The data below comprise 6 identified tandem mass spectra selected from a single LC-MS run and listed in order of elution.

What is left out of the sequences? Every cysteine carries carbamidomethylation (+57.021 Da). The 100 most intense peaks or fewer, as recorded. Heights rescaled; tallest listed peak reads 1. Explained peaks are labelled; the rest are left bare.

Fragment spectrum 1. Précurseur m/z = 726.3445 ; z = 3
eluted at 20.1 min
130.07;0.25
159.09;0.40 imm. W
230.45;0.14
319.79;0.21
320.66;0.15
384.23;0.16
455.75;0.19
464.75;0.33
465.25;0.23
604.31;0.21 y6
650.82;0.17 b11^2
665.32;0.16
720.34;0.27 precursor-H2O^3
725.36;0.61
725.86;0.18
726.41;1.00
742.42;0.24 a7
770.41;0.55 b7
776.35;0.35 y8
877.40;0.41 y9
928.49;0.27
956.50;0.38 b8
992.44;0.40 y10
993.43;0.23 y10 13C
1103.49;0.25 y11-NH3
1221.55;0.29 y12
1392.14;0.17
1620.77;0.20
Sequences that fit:
1. RKTEPSAWTQDTGDTNANGK (fairly high, 90%)
Mods: none
Error: -1.3 ppm
Explained intensity: 49%
Backbone bonds with an ion: 6 of 19
Source protein: Protein LYRIC (Mtdh, Q80WJ7)

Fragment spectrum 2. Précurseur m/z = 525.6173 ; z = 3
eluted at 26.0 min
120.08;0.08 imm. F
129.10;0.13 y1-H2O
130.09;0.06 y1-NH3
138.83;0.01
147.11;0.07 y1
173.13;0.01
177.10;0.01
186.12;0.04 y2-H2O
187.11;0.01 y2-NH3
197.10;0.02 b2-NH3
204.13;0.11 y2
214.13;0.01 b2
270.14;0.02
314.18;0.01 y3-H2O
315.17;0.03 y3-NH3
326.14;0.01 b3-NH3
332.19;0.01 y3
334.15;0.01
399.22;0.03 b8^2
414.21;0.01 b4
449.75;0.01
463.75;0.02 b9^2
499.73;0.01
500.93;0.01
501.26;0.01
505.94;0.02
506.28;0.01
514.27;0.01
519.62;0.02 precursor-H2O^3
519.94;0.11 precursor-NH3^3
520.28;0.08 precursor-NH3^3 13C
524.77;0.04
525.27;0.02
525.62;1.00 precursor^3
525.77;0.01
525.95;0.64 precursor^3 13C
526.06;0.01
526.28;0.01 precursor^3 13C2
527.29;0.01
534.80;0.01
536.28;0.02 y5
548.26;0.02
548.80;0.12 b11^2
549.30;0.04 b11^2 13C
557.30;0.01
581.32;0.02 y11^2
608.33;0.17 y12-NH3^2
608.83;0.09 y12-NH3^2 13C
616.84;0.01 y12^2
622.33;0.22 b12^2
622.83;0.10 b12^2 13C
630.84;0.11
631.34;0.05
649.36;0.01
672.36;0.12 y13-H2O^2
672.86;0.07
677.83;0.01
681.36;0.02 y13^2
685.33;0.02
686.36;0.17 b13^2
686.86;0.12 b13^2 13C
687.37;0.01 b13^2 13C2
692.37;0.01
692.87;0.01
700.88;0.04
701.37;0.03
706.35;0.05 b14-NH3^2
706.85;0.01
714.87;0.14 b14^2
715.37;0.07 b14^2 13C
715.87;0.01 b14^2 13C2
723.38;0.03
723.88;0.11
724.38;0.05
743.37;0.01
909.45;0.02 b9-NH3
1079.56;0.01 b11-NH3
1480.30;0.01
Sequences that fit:
1. GREALGGRELGFQGK (high, 99%)
Mods: none
Error: -1.5 ppm
Explained intensity: 83%
Backbone bonds with an ion: 10 of 14
Source protein: Microtubule-associated protein 1A (Map1a, Q9QYR6)

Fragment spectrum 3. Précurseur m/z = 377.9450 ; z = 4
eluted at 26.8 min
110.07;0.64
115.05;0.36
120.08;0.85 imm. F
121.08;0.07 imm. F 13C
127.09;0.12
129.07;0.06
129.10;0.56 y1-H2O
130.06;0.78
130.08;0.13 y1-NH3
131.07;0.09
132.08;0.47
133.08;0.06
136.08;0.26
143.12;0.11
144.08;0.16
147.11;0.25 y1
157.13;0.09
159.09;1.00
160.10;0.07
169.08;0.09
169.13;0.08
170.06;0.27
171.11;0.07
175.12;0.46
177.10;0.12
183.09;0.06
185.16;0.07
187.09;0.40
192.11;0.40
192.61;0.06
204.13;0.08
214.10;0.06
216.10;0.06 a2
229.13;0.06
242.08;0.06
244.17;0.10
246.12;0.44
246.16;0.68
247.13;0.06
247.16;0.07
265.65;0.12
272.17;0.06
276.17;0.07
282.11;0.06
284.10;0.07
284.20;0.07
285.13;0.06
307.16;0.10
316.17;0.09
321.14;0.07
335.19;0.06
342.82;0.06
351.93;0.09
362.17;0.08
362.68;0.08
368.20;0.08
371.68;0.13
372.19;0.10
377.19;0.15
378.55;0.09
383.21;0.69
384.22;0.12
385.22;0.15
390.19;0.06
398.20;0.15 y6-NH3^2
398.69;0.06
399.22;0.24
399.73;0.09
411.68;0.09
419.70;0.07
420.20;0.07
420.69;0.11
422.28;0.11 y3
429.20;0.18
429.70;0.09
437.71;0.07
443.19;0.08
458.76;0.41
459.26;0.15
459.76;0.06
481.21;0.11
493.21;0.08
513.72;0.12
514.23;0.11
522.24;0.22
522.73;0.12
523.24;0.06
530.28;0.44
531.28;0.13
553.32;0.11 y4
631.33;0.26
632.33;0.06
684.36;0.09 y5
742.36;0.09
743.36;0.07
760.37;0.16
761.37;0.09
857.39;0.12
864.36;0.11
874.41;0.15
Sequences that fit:
1. NEEKPVQMMFKK (fairly high, 90%)
Mods: none
Error: -1.2 ppm
Explained intensity: 14%
Backbone bonds with an ion: 4 of 11

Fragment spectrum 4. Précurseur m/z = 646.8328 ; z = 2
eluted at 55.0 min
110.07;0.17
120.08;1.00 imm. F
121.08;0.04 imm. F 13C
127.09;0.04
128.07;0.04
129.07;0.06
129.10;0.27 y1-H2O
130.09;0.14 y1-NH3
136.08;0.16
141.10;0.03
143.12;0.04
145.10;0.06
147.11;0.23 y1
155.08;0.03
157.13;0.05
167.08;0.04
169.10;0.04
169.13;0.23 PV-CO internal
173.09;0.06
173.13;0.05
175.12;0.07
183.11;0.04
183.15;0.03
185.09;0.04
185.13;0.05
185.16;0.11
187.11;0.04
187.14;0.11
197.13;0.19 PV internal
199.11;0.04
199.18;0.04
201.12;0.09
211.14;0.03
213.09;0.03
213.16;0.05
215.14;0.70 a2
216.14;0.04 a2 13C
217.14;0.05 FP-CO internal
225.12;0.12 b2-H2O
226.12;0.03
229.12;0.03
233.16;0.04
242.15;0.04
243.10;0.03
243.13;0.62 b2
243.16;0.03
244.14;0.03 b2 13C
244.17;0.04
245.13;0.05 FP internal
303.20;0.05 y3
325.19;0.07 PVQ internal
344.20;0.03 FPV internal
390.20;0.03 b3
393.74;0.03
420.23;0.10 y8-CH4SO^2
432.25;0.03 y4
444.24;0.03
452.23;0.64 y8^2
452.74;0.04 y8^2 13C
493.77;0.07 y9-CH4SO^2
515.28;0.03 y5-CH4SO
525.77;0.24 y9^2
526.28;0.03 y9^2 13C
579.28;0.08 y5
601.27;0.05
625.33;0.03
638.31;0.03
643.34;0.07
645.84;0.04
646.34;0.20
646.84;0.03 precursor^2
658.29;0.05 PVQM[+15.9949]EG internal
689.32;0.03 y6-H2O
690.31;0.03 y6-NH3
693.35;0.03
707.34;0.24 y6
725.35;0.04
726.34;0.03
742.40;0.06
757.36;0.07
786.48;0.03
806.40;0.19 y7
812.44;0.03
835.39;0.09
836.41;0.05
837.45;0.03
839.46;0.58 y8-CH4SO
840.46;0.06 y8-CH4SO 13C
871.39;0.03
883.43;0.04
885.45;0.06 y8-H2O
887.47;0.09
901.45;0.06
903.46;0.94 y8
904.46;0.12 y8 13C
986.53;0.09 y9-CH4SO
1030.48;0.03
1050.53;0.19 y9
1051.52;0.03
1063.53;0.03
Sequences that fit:
1. ELFPVQM[+15.9949]EGVK (high, 99%)
Mods: oxidation on M7
Error: +2.2 ppm
Explained intensity: 71%
Backbone bonds with an ion: 8 of 10
Source protein: Mitochondrial import receptor subunit TOM40 homolog (Tomm40, Q9QYA2)

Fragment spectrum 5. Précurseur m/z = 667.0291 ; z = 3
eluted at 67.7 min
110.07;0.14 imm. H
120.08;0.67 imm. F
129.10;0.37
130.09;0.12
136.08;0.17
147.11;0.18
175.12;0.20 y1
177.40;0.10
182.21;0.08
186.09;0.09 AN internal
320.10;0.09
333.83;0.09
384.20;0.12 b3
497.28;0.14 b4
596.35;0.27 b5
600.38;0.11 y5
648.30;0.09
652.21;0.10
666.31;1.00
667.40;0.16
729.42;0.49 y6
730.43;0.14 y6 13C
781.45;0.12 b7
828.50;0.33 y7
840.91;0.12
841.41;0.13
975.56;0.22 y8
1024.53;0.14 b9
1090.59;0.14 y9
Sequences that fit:
1. FHVLVANQDFVENVLVR (high, 99%)
Mods: none
Error: -1.6 ppm
Explained intensity: 54%
Backbone bonds with an ion: 10 of 16
Source protein: Target of Myb1 membrane trafficking protein (Tom1, O88746)

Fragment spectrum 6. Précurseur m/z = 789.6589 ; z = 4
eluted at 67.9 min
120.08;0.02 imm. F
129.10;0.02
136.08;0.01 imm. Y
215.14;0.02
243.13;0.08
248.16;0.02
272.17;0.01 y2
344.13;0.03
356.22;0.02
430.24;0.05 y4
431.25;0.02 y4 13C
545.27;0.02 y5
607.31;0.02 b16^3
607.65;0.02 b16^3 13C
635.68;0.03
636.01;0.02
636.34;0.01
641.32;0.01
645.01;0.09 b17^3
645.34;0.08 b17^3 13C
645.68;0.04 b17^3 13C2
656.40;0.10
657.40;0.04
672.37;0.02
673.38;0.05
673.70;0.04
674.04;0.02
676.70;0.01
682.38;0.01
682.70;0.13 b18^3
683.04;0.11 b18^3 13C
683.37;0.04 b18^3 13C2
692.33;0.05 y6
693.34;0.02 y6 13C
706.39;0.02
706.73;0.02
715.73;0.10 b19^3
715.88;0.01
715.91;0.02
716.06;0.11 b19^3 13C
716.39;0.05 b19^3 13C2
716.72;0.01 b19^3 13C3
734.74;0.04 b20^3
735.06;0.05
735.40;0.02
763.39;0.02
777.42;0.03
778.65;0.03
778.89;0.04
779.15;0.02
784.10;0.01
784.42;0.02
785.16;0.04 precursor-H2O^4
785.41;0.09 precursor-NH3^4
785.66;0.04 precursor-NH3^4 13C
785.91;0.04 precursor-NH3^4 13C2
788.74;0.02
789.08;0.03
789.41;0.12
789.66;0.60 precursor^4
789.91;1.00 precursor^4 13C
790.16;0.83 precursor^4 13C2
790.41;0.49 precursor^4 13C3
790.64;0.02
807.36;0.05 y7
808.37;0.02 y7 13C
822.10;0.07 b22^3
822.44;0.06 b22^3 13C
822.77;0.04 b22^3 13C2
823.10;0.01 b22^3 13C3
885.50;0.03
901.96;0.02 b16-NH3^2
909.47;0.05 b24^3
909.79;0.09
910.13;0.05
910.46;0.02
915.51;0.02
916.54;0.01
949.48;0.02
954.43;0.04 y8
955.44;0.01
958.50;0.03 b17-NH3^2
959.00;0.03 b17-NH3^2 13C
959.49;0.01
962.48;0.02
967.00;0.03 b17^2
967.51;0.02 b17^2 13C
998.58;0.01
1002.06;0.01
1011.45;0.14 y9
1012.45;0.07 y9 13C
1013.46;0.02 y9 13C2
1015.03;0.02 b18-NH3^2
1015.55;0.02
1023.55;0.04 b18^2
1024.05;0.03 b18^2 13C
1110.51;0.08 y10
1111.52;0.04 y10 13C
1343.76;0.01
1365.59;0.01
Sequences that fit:
1. QRYTQSNGRRPFGISALIVGFDFDGTPR (fairly high, 90%)
Mods: none
Error: +0.1 ppm
Explained intensity: 78%
Backbone bonds with an ion: 10 of 27

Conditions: Species in the dataset: Homo sapiens and Mus musculus. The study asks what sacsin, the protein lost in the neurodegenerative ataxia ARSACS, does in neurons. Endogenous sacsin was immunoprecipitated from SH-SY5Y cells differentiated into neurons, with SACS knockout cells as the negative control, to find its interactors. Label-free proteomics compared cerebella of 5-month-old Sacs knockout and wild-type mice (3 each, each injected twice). Sample conditions: strain: C57BL/6; material: cerebellum; genotype: wild type; extract: whole tissue lysate (8 M urea); method: Orbitrap Exploris 480. Cleavage enzyme: trypsin. Tandem mass spectra were obtained by HCD.